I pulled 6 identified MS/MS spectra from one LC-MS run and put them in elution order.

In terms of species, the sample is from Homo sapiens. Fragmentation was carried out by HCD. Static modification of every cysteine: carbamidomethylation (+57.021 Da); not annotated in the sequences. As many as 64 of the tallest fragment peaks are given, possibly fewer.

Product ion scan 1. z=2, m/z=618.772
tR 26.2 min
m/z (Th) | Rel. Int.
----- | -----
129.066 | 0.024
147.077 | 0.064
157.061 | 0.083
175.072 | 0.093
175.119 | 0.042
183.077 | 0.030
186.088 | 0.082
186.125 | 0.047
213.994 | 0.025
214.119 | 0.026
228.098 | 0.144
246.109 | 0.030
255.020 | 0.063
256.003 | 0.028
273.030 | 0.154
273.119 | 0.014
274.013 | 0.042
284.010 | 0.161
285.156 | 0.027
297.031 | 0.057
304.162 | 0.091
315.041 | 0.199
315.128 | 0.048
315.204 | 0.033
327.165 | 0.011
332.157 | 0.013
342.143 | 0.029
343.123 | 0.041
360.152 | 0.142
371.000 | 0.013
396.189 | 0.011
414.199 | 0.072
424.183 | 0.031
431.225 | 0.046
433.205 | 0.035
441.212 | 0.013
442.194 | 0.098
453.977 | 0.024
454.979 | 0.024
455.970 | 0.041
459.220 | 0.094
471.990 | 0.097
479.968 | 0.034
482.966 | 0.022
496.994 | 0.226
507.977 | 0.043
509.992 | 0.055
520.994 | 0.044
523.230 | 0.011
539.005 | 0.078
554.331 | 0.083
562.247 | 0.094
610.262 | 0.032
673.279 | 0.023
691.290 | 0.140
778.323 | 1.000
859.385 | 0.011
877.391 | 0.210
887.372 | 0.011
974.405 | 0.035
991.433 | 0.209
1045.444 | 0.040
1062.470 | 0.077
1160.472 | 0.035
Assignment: SSANVSEEEER
P(correct): 0.99
Chemical formula: C47H77N15O24 | Source protein: Uncharacterized protein C19orf44 (C19orf44, Q9H6X5) | Protein's organism: Homo sapiens | Order taken from the database: none
Identified fragments: y1+ (175.119); y2+ (304.162); y3+ (433.205); y4+ (562.247); y5+ (691.290); y6+ (778.323); y7+ (877.391); y8+ (991.433); y9+ (1062.470); b2+ (175.072); b3+ (246.109); b4+ (360.152); b5+ (459.220); y5-H2O+ (673.279); y7-H2O+ (859.385); y8-NH3+ (974.405); y9-NH3+ (1045.444); y9-NH3++ (523.230); b2-H2O+ (157.061); b3-H2O+ (228.098); b4-H2O+ (342.143); b4-NH3+ (343.123); b5-H2O+ (441.212); b5-NH3+ (442.194); a2+ (147.077); a4+ (332.157); a5+ (431.225); precursor-NH3++ (610.262); AN internal (186.088); NV-CO internal (186.125); NV internal (214.119); SAN internal (273.119); ANV internal (285.156)

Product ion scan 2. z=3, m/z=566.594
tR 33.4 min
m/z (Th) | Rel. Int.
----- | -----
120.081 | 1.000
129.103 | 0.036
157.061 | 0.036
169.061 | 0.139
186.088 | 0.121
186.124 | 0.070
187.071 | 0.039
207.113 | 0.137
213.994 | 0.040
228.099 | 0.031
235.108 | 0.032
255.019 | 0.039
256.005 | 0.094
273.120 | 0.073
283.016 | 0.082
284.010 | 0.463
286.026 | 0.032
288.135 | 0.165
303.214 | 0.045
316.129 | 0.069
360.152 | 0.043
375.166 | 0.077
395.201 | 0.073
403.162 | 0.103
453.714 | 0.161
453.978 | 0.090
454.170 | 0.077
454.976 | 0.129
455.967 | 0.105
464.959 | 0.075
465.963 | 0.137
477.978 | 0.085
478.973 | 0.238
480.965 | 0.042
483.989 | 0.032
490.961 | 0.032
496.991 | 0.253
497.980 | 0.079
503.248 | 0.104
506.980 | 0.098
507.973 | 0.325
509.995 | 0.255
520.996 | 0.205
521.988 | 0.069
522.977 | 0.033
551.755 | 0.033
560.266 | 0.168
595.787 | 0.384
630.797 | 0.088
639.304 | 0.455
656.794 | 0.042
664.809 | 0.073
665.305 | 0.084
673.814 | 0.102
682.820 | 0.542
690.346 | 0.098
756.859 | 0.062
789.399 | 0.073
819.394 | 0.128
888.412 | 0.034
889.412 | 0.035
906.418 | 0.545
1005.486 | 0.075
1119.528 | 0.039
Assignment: Q(+0.98)GFSSANVSEEEERK
P(correct): 0.99
Chemical formula: C69H108N20O30 | Source protein: Uncharacterized protein C19orf44 (C19orf44, Q9H6X5) | Protein's organism: Homo sapiens | Order taken from the database: Q1-G2, R14-K15
Identified fragments: y2+ (303.214); y5+ (690.346); y6+ (819.394); y7+ (906.418); y7++ (453.714); y8+ (1005.486); y8++ (503.248); y9+ (1119.528); y9++ (560.266); y10++ (595.787); y11++ (639.304); y12++ (682.820); b2+ (187.071); y1-H2O+ (129.103); y7-H2O+ (888.412); y9-NH3++ (551.755); y11-NH3++ (630.797); y12-H2O++ (673.814); b2-H2O+ (169.061); b3-H2O+ (316.129); b4-H2O+ (403.162); AN internal (186.088); FS-CO internal (207.113); FS internal (235.108); SAN internal (273.120); SSAN internal (360.152); F immonium (120.081); y7-H2O+ isotope (889.412)

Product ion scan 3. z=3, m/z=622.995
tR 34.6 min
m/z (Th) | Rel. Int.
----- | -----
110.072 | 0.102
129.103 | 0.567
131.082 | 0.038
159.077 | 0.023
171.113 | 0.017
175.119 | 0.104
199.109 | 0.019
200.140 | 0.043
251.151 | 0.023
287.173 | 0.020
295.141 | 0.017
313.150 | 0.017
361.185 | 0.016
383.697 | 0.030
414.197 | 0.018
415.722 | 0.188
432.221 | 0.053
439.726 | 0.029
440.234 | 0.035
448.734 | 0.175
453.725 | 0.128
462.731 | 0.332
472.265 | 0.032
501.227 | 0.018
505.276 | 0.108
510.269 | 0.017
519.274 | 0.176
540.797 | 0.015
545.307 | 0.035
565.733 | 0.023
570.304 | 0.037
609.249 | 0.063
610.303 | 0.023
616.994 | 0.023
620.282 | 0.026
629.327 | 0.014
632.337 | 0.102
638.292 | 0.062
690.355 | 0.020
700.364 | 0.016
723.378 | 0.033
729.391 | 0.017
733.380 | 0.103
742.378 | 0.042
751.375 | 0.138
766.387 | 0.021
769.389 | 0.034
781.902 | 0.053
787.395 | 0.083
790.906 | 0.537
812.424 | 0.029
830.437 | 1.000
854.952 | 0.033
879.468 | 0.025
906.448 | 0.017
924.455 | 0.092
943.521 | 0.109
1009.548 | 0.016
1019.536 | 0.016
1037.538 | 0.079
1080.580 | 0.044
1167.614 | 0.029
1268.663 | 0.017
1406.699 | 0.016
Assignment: SAKPSQTSHLPTSLAADR
P(correct): 0.99
Chemical formula: C78H131N25O28 | Source protein: Uncharacterized protein C19orf44 (C19orf44, Q9H6X5) | Protein's organism: Homo sapiens | Order taken from the database: S1-A2, S5-Q6, A16-D17
Identified fragments: y1+ (175.119); y3+ (361.185); y4+ (432.221); y5+ (545.307); y6+ (632.337); y7+ (733.380); y8+ (830.437); y8++ (415.722); y9+ (943.521); y9++ (472.265); y10+ (1080.580); y10++ (540.797); y11+ (1167.614); y12+ (1268.663); y14++ (742.378); y15++ (790.906); y16++ (854.952); y16+++ (570.304); b2+ (159.077); b3+ (287.173); b7+ (700.364); b8+ (787.395); b9+ (924.455); b9++ (462.731); b10+ (1037.538); b10++ (519.274); y8-H2O+ (812.424); y13-NH3++ (690.355); y15-H2O++ (781.902); b8-H2O+ (769.389); b9-H2O+ (906.448); b9-H2O++ (453.725); b10-H2O+ (1019.536); b10-H2O++ (510.269); a2+ (131.082); a10+ (1009.548); precursor-H2O+++ (616.994); PT-CO internal (171.113); PT internal (199.109); AK internal (200.140); HL internal (251.151); PSQ-H2O internal (295.141); PSQ internal (313.150); PSQT internal (414.197); PSQTSH internal (638.292); H immonium (110.072)

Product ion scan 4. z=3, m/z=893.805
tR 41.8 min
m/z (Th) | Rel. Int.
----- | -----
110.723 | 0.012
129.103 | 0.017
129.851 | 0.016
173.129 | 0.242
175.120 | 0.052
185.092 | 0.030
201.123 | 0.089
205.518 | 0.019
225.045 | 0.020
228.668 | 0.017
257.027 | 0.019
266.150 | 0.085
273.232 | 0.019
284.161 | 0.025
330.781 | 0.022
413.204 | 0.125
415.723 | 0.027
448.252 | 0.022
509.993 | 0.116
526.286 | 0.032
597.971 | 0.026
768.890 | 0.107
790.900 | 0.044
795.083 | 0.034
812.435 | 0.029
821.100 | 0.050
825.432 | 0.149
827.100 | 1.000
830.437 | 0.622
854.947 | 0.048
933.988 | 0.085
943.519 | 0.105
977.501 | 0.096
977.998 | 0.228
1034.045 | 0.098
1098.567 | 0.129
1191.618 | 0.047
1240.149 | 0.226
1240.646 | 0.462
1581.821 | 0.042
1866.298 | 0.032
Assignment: TVPSVELSSAKPSQTSHLPTSLAADR
P(correct): 0.90
Chemical formula: C114H191N33O41 | Source protein: Uncharacterized protein C19orf44 (C19orf44, Q9H6X5) | Protein's organism: Homo sapiens | Order taken from the database: T1-V2, S4-V5, S9-A10, P12-H17, P19-D25
Identified fragments: y1+ (175.120); y8+ (830.437); y8++ (415.723); y9+ (943.519); y15++ (790.900); y16++ (854.947); y18++ (933.988); y19++ (977.501); y20++ (1034.045); y21++ (1098.567); y23++ (1191.618); y24++ (1240.149); y24+++ (827.100); b2+ (201.123); b16-H2O+ (1581.821); a2+ (173.129); PS internal (185.092); VPS-H2O internal (266.150); VPS internal (284.161); PSVE internal (413.204); PSVEL internal (526.286); y24++ isotope (1240.646)

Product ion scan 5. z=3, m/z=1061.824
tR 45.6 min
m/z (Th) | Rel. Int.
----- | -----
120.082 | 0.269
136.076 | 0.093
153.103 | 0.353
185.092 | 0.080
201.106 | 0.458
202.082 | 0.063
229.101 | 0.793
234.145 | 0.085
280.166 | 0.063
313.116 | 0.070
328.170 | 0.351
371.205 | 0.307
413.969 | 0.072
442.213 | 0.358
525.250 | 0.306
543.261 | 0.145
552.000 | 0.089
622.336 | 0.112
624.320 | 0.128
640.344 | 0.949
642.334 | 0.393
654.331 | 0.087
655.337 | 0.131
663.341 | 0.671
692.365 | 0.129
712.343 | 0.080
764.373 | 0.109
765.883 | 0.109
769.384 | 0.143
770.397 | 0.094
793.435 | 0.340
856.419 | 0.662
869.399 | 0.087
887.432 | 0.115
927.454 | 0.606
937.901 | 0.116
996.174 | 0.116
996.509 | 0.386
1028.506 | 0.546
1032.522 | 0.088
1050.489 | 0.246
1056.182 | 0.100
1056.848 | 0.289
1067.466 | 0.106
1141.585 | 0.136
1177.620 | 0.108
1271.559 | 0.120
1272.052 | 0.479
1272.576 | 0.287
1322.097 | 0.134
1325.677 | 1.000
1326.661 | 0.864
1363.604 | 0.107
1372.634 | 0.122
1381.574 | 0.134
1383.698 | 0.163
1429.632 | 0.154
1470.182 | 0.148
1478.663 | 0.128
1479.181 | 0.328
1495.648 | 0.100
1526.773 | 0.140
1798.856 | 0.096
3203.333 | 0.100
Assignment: PMVNTVSSAYSEDFENSPSLTASEPTAHSK
P(correct): 0.99
Chemical formula: C135H207N35O52S | Source protein: Uncharacterized protein C19orf44 (C19orf44, Q9H6X5) | Protein's organism: Homo sapiens | Order taken from the database: P1-M2, S7-A9, S11-S17, P18-S19, P25-A27, S29-K30
Identified fragments: y2+ (234.145); y3+ (371.205); y6+ (640.344); y7+ (769.384); y8+ (856.419); y9+ (927.454); y10+ (1028.506); y11+ (1141.585); y13+ (1325.677); y13++ (663.341); y24++ (1271.559); b2+ (229.101); b3+ (328.170); b4+ (442.213); b5+ (543.261); b6+ (642.334); b9+ (887.432); b10+ (1050.489); y6-H2O+ (622.336); y13-H2O++ (654.331); b5-H2O+ (525.250); b6-H2O+ (624.320); b7-NH3+ (712.343); a2+ (201.106); SP internal (185.092); NS internal (202.082); F immonium (120.082); Y immonium (136.076)

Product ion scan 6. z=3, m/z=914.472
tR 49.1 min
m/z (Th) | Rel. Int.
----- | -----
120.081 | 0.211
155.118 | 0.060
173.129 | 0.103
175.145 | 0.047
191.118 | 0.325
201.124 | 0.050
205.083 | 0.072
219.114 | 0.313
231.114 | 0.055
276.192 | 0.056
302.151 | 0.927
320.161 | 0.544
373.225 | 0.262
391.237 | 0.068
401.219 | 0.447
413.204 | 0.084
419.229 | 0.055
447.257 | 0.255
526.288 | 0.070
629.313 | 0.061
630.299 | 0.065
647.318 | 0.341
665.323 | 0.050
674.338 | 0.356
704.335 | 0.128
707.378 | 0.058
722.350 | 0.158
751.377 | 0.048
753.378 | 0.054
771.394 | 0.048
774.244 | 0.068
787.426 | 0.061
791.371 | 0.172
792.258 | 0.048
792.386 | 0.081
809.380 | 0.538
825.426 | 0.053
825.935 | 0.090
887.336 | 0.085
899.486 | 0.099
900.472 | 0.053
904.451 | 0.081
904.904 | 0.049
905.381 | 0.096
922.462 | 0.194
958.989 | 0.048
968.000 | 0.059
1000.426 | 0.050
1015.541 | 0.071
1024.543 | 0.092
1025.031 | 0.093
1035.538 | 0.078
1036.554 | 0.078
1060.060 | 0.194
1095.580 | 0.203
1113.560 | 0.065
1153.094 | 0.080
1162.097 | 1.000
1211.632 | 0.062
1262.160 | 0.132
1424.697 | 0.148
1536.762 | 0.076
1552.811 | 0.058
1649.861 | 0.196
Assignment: AFTVPSVELSSAKPSQTSHLPTSLAAD
P(correct): 0.90
Chemical formula: C120H193N31O42 | Source protein: Uncharacterized protein C19orf44 (C19orf44, Q9H6X5) | Protein's organism: Homo sapiens | Order taken from the database: A1-F2, S6-A12, P14-H19, P21-A25, A26-D27
Identified fragments: y2+ (205.083); y7+ (674.338); y8+ (787.426); y14+ (1424.697); y15+ (1552.811); y22++ (1113.560); y23++ (1162.097); y24++ (1211.632); y25++ (1262.160); b2+ (219.114); b3+ (320.161); b4+ (419.229); y14-NH3++ (704.335); y23-H2O++ (1153.094); b3-H2O+ (302.151); b4-H2O+ (401.219); b18-H2O++ (900.472); a2+ (191.118); a4+ (391.237); TV-CO internal (173.129); TV internal (201.124); PSVE internal (413.204); PSVEL internal (526.288); F immonium (120.081)